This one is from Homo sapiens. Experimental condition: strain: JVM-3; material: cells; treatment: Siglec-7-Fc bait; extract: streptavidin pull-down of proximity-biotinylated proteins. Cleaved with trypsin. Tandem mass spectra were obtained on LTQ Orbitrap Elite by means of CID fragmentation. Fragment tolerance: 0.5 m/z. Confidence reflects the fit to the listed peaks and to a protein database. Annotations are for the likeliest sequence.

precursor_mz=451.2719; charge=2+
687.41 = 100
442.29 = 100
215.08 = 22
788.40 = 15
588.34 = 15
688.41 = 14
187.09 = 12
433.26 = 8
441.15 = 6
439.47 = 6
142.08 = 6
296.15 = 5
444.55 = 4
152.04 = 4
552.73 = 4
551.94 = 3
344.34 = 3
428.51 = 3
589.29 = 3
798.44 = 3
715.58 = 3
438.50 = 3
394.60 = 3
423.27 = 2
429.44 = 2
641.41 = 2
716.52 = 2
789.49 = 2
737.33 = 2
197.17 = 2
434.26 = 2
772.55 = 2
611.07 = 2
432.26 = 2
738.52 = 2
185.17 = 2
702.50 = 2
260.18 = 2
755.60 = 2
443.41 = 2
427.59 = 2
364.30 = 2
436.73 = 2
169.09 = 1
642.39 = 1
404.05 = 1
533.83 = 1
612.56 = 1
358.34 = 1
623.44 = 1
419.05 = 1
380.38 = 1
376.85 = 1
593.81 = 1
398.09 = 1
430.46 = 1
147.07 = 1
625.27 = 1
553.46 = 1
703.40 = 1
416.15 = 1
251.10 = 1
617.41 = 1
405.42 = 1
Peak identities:
  187.09 a2
  197.17 b2-H2O
  215.08 b2
  296.15 b3-H2O
  344.34 y6^2
  442.29 precursor-H2O^2
  588.34 y5
  589.29 y5+i
  687.41 y6
  688.41 y6+i
  737.33 b7-H2O
  788.40 y7
  789.49 y7+i
Matches:
- LTVS(fo)NVLK (fairly confident, 90%)
Modifications: formylation on S4; Chemical formula: C40H72N10O13; Calculated mass: 900.5280 Da; Error: +1.3 ppm; Cleavages seen: 3 of 7; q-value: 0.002; Species: Homo sapiens; Neutral mass: 900.529 Da; Residues whose order the peaks leave open: S4-K8